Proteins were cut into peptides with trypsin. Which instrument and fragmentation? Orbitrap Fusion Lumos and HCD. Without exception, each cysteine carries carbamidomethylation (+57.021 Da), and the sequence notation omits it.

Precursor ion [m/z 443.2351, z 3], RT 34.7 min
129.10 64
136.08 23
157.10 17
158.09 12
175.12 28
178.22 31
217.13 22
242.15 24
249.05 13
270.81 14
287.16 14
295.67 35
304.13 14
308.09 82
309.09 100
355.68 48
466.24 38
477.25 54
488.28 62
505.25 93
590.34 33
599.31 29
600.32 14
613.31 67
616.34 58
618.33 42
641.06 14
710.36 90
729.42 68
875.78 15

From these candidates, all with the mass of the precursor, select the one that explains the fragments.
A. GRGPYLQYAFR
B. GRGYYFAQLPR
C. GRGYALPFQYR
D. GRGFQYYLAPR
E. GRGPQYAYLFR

Candidate C.

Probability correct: 99%
Ions assigned: [(136.08, "Y immonium"), (158.09, "y1-NH3"), (175.12, "y1"), (355.68, "y5(2+)"), (466.24, "y3"), (477.25, "a5"), (505.25, "b5"), (590.34, "a6"), (600.32, "b6-H2O"), (613.31, "y4"), (618.33, "b6"), (710.36, "y5")]